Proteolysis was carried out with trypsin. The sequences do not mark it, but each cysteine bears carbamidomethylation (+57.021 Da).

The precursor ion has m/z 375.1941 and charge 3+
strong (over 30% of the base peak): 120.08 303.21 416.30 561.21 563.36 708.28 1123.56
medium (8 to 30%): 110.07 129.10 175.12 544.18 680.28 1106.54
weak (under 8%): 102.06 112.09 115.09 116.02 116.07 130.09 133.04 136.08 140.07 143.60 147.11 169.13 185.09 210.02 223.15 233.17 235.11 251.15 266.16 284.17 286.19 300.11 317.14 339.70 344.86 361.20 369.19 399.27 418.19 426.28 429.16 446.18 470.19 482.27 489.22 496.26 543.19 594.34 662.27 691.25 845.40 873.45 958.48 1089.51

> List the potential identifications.
CREDFLKR - 0.99

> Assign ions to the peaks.
| m/z | ion |
|---|---|
| 175.12 | y_1 |
| 303.21 | y_2 |
| 416.30 | y_3 |
| 563.36 | y_4 |
| 339.70 | y_5^2+ |
| 482.27 | y_7^2+ |
| 317.14 | b_2 |
| 446.18 | b_3 |
| 561.21 | b_4 |
| 708.28 | b_5 |
| 286.19 | y_2-NH3 |
| 143.60 | y_2-NH3^2+ |
| 399.27 | y_3-NH3 |
| 300.11 | b_2-NH3 |
| 429.16 | b_3-NH3 |
| 544.18 | b_4-NH3 |
| 691.25 | b_5-NH3 |
| 133.04 | a_1 |
| 418.19 | a_3 |
| 680.28 | a_5 |
| 369.19 | precursor-H2O^3+ |
| 1123.56 | precursor |
| 102.06 | imm. E |
| 112.09 | imm. R-NH3 |
| 120.08 | imm. F |

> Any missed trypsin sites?
The sequence shows 2: after R2 and K7.

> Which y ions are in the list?
y1, y2, y3, y4, y5 and y7.